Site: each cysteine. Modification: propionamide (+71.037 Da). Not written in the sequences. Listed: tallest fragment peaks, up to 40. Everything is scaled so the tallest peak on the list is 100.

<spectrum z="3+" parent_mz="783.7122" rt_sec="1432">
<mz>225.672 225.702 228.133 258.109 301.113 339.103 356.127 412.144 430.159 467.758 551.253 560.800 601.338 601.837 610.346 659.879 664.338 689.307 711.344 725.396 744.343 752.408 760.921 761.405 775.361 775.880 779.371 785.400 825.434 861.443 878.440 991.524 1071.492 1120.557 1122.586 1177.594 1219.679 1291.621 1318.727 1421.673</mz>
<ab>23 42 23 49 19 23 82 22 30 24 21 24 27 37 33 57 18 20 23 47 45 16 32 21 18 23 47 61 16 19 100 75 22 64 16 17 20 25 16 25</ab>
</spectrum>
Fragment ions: y2 +CY (356.127) | b9++ (467.758) | b11++ +VS (560.800) | b12 +V (1219.679) | b12++ (610.346) | b13 +V (1318.727) | b13++ (659.879) | b14++ +M (725.396) | b15++ +A (760.921) | b16++ +E (825.434) | b12-H2O++ (601.338) | b12-NH3++ (601.837) | b15-NH3++ (752.408)
Proposed peptide: LSGKPTHVNVSVVMAEADGTCY 90%
Molecular formula: C100H161N27O34S2; Error: +0.3 ppm; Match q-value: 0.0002; Measured neutral mass: 2348.115 Da; Order not fixed by the main ion series: L1-N9, V10-S11, A17-T20, C21-Y22

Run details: The peptides come from proteins digested with trypsin. Measured on Orbitrap Exploris 240 (HCD).